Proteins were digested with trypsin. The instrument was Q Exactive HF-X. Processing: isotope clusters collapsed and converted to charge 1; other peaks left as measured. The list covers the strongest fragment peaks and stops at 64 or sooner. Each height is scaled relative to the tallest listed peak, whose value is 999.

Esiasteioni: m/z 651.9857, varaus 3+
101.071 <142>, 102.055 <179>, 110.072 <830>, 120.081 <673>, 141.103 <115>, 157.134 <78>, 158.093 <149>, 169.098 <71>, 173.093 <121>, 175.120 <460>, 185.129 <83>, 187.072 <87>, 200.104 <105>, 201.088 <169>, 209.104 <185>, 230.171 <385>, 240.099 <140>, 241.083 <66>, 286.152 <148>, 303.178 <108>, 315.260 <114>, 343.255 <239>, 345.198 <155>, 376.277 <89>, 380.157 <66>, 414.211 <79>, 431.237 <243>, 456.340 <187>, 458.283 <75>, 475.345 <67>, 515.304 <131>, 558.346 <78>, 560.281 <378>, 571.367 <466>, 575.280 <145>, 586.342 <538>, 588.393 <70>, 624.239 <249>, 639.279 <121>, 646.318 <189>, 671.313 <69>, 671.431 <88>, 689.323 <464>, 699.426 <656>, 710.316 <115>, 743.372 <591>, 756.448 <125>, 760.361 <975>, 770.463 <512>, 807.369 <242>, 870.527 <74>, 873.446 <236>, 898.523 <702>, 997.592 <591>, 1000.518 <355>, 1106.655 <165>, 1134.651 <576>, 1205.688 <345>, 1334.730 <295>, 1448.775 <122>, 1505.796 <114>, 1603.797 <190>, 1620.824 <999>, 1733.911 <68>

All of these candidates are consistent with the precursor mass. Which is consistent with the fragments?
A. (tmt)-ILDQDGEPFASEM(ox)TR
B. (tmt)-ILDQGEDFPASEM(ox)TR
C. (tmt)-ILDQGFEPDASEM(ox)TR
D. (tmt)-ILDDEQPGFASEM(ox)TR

(tmt)-ILDQGEDFPASEM(ox)TR, listed as B. Matched fragment ions of the b and y series: 8 for A, 10 for B, 8 for C and 6 for D.

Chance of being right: 0.99
Interpreted peaks:
175.12,y(1) +R
639.28,y(5)
710.32,y(6) +A
807.37,y(7) +P
343.26,b(1) +(tmt)-I
456.34,b(2) +L
571.37,b(3) +D
699.43,b(4) +Q
756.45,b(5) +G
1000.52,b(7) +ED
158.09,y(1)-NH3
575.28,y(5)-CH4SO
743.37,y(7)-CH4SO
315.26,a(1)
671.43,a(4)
646.32,parent-NH3+++
101.07,Imm-Q
102.06,Imm-E
120.08,Imm-F
230.17,tag ion